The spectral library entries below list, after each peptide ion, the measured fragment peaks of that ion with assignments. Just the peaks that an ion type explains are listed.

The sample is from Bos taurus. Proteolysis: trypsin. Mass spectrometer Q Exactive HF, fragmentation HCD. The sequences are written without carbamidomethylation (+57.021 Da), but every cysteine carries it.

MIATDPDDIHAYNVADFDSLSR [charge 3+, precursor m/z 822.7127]
155.081;2 "int. AT-H2O"
173.093;2 "int. AT"
175.120;3 "y1"
185.128;2 "int. IA"
209.103;1 "int. HA"
217.137;100 "a2"
245.132;31 "b2"
262.151;2 "y2"
270.108;4 "int. ATD-H2O"
288.119;2 "int. ATD"
316.169;11 "b3"
328.115;5 "int. DPD"
399.205;2 "b4-H2O"
417.218;2 "b4"
462.268;10 "y4"
514.233;3 "b5-H2O"
532.247;3 "b5"
577.296;2 "y5"
578.259;4 "int. PDDIH"
649.296;4 "int. PDDIHA"
724.361;10 "y6"
747.850;3 "y13^2+"
770.347;2 "b14-NH3^2+"
839.384;5 "y7"
910.426;10 "y8"
967.949;19 "y17^2+"
1009.497;4 "y9"
1025.464;5 "y18^2+"
1075.992;4 "y19^2+"
1102.491;2 "y20-H2O^2+"
1111.502;14 "y20^2+"
1123.542;7 "y10"
1286.603;12 "y11"
1357.644;10 "y12"
1494.701;7 "y13"
Certainty: very strong

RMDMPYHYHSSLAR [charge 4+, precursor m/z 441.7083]
158.092;7 "y1-NH3"
175.119;32 "y1"
246.156;12 "y2"
288.148;6 "b2"
359.241;21 "y3"
403.176;100 "b3"
446.277;22 "y4"
466.202;6 "b7^2+"
485.747;11 "y8^2+"
533.307;23 "y5"
534.216;42 "b4"
615.806;7 "y10^2+"
652.352;7 "y6-H2O"
670.370;25 "y6"
794.334;6 "b6"
833.429;21 "y7"
Certainty: very strong

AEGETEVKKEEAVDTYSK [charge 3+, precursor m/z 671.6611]
173.092;100 "a2"
201.087;62 "b2"
234.145;21 "y2"
258.108;14 "b3"
498.258;20 "y4"
613.279;9 "y5"
712.357;15 "y6"
783.385;16 "y7"
906.942;33 "y16^2+"
1041.487;16 "y9"
1169.558;12 "y10"
Certainty: very strong